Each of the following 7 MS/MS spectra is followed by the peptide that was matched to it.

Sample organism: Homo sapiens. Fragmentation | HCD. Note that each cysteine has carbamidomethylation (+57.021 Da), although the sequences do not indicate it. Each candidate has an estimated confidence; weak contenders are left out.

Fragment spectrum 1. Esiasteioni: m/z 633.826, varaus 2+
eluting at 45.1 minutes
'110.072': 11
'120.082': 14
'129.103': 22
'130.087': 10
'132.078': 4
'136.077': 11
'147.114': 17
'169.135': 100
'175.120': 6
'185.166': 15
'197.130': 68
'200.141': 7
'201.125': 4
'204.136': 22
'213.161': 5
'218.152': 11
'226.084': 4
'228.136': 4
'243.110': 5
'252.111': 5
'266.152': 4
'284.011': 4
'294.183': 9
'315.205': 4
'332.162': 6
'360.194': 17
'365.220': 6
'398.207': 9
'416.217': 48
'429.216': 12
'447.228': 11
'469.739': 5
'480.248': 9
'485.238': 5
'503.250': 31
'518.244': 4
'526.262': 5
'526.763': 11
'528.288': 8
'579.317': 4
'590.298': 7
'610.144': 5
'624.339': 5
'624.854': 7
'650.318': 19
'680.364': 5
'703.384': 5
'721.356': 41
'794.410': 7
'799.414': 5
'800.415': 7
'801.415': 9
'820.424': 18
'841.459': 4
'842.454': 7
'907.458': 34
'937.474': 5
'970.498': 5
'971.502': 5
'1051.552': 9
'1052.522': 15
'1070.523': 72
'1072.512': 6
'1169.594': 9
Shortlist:
1. PVYSVAFSPDGK, 99%
Backbone bonds with an ion: 10 of 11
Annotated peaks:
ion	m/z
y1	147.11
y2	204.14
y4	416.22
y5	503.25
y6	650.32
y7	721.36
y8	820.42
y9	907.46
y10	1070.52
y11	1169.59
b2	197.13
b3	360.19
b4	447.23
y1-H2O	129.10
y1-NH3	130.09
y4-H2O	398.21
y5-H2O	485.24
y10-H2O 2+	526.76
b4-H2O	429.22
b5-H2O	528.29
a2	169.14
FSP internal	332.16
immonium F	120.08
immonium Y	136.08

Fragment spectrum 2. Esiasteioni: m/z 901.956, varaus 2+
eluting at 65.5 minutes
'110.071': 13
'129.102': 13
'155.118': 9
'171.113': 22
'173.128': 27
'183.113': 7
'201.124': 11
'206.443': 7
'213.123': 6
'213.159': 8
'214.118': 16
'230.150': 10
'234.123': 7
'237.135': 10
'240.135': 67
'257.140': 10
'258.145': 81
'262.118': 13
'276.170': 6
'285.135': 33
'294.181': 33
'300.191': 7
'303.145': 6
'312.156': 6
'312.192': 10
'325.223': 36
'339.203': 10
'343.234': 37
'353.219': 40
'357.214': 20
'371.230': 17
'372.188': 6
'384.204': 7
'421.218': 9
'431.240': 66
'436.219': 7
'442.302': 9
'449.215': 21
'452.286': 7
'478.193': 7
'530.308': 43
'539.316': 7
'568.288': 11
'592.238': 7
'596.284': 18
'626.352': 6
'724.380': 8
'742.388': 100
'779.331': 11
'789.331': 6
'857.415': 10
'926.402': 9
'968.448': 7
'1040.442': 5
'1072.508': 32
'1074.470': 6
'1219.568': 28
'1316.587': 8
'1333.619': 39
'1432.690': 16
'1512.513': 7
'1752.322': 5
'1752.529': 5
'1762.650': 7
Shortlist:
1. LGSIVNFSQDPDVHFK, 99%
Backbone bonds with an ion: 11 of 15
Species: Homo sapiens
Annotated peaks:
ion	m/z
y2	294.18
y3	431.24
y4	530.31
y6	742.39
y7	857.42
y9	1072.51
y10	1219.57
y11	1333.62
y12	1432.69
b2	171.11
b3	258.15
b4	371.23
y1-H2O	129.10
y2-H2O	276.17
y6-H2O	724.38
y8-NH3	968.45
y11-NH3	1316.59
b3-H2O	240.14
b4-H2O	353.22
b5-H2O	452.29
a3	230.15
a4	343.23
SI-CO internal	173.13
SI-H2O internal	183.11
SI internal	201.12
IV internal	213.16
VN internal	214.12
NF-CO internal	234.12
VH internal	237.14
HF-CO internal	257.14
NF internal	262.12
HF internal	285.14
SIV internal	300.19
PDV internal	312.16
GSIV internal	357.21
VHF internal	384.20
PDVH internal	449.22
FSQD internal	478.19
PDVHF internal	596.28
immonium H	110.07

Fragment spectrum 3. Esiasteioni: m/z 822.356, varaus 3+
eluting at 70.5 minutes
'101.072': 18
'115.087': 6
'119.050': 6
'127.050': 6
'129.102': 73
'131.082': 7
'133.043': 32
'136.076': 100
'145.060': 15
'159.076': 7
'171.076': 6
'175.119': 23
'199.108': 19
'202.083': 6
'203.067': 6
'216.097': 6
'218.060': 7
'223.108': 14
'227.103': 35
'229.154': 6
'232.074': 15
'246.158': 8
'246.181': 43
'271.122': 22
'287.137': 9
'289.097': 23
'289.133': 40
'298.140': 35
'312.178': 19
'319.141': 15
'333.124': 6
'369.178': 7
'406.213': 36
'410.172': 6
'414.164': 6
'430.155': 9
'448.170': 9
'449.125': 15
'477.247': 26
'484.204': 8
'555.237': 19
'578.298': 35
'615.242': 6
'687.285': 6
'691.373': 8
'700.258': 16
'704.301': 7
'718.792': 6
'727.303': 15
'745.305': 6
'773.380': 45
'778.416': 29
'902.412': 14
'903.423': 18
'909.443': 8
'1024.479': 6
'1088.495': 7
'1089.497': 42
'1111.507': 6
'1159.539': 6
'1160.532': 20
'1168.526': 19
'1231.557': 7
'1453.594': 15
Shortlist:
1. GGSYSQAASSDSAQGSDMSLTACKV, 90%
Backbone bonds with an ion: 11 of 24
Annotated peaks:
ion	m/z
y2	246.18
y3	406.21
y4	477.25
y5	578.30
y6	691.37
y7	778.42
y8	909.44
y9	1024.48
y10	1111.51
y11	1168.53
b3	202.08
y2-NH3	229.15
b8-H2O	704.30
SQA internal	287.14
TAC internal	333.12
immonium Q	101.07
immonium C(cam)	133.04
immonium Y	136.08

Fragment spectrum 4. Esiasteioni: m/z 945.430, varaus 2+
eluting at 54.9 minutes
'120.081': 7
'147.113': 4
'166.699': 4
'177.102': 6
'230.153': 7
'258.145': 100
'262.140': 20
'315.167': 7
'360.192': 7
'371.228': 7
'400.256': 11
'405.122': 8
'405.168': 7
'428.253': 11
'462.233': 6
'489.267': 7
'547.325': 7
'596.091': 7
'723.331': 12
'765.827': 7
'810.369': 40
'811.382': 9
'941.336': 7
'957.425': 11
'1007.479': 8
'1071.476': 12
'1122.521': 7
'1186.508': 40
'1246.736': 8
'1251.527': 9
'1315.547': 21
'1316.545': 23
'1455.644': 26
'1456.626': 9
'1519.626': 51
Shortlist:
1. SGLLGFEDNFSSM[Oxidation]NLDK, 99%
Backbone bonds with an ion: 12 of 16
Species: Homo sapiens
Annotated peaks:
ion	m/z
y1	147.11
y2	262.14
y4	489.27
y6	723.33
y7	810.37
y8	957.43
y9	1071.48
y10	1186.51
y11	1315.55
y13	1519.63
b3	258.15
b4	371.23
b5	428.25
y9-CH4SO	1007.48
y13-CH4SO	1455.64
a3	230.15
a5	400.26
immonium F	120.08
y11 iso1	1316.55

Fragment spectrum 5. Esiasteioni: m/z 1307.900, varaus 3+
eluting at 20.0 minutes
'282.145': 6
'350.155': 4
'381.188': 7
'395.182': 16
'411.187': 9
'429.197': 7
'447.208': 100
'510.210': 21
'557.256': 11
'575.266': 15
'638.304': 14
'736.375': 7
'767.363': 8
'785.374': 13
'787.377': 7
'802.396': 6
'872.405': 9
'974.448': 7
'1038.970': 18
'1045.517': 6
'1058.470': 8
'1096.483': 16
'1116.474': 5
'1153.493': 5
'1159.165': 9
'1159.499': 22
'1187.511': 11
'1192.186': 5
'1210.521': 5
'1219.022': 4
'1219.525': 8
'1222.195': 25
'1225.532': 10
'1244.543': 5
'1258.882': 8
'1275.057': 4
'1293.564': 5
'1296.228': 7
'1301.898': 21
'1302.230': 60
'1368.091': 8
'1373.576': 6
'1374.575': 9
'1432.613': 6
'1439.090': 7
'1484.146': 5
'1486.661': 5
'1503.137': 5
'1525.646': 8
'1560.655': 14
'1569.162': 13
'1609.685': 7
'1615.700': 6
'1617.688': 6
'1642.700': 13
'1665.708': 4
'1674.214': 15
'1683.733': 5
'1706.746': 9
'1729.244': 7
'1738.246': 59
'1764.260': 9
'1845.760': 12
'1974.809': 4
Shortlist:
1. WAHDKFSGEEGEIEDDESGTENREEKDNIQPTTE, 95%
Backbone bonds with an ion: 23 of 33
Species: Homo sapiens
Annotated peaks:
ion	m/z
y3	350.16
y4	447.21
y5	575.27
y7	802.40
y9	1045.52
y13 2+	787.38
y17 2+	974.45
y18 2+	1038.97
y19 2+	1096.48
y22 2+	1275.06
y24 2+	1368.09
y25 2+	1432.61
y27 2+	1525.65
y28 2+	1569.16
y29 2+	1642.70
y30 2+	1706.75
y31 2+	1764.26
y32 3+	1222.20
b3	395.18
b4	510.21
b5	638.30
b6	785.37
b7	872.41
b9	1058.47
b10	1187.51
b11	1244.54
b12	1373.58
b13	1486.66
b14	1615.70
b16	1845.76
b17	1974.81
b24 2+	1374.58
b25 2+	1439.09
b26 2+	1503.14
b27 2+	1560.66
b29 2+	1674.21
b30 2+	1738.25
y4-H2O	429.20
y5-H2O	557.26
b6-H2O	767.36
b29-NH3 2+	1665.71
b30-H2O 2+	1729.24
precursor-H2O 3+	1301.90
precursor-NH3 3+	1302.23
HDK internal	381.19

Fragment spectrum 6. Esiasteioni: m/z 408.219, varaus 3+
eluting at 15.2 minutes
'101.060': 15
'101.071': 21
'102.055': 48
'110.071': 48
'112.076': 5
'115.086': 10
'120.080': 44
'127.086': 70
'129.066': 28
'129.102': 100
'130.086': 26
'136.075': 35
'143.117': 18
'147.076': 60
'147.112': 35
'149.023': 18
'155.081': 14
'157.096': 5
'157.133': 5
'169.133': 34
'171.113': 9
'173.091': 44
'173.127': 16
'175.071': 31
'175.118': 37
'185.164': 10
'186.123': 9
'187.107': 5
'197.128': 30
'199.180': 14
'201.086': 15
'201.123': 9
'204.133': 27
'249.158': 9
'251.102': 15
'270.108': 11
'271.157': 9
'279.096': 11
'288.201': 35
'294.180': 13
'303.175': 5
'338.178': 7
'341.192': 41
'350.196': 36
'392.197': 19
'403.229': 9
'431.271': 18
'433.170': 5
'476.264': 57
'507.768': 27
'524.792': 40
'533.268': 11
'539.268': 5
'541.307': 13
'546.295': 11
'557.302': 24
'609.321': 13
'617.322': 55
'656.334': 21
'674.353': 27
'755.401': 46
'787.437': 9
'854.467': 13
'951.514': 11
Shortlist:
1. SSPPVVDTVHGK, 99%
Backbone bonds with an ion: 9 of 11
Species: Homo sapiens
Annotated peaks:
ion	m/z
y1	147.11
y2	204.13
y3	341.19
y5	541.31
y5 2+	271.16
y6	656.33
y7	755.40
y8	854.47
y9	951.51
y9 2+	476.26
y10 2+	524.79
y10 3+	350.20
b2	175.07
y1-H2O	129.10
y1-NH3	130.09
y2-H2O	186.12
y2-NH3	187.11
a2	147.08
PPV internal	294.18
TVH internal	338.18
PPVVDT internal	609.32
immonium H	110.07

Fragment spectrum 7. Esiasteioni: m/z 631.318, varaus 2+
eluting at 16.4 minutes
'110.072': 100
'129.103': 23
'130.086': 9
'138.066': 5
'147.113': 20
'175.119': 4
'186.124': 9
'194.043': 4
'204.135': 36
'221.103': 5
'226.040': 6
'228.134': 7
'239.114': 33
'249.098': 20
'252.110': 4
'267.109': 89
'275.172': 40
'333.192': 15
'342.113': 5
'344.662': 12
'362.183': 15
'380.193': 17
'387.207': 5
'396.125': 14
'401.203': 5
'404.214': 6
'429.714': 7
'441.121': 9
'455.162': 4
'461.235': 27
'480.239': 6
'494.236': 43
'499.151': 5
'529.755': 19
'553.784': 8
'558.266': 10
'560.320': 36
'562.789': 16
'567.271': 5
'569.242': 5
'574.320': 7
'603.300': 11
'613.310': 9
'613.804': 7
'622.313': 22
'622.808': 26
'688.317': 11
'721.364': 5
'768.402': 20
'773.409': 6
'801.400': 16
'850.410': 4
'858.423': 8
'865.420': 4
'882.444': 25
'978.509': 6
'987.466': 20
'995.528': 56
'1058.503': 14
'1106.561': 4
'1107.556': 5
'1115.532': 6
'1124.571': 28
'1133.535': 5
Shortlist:
1. HEINHGIGQ[Deamidated]AGK, 99%
Backbone bonds with an ion: 10 of 11
Species: Homo sapiens
Annotated peaks:
ion	m/z
y1	147.11
y2	204.14
y3	275.17
y4	404.21
y5	461.24
y6	574.32
y8	768.40
y9	882.44
y10	995.53
y11	1124.57
y11 2+	562.79
b2	267.11
b3	380.19
b4	494.24
b6	688.32
b6 2+	344.66
b7	801.40
b7 2+	401.20
b8	858.42
b8 2+	429.71
b9	987.47
b10	1058.50
b10 2+	529.76
b11	1115.53
b11 2+	558.27
y1-H2O	129.10
y1-NH3	130.09
y2-H2O	186.12
y9-NH3	865.42
y10-NH3	978.51
y11-H2O	1106.56
y11-H2O 2+	553.78
b2-H2O	249.10
b3-H2O	362.18
a2	239.11
a7	773.41
precursor-H2O 2+	622.31
precursor-NH3 2+	622.81
IN internal	228.13
NH internal	252.11
immonium H	110.07
y11-H2O iso1	1107.56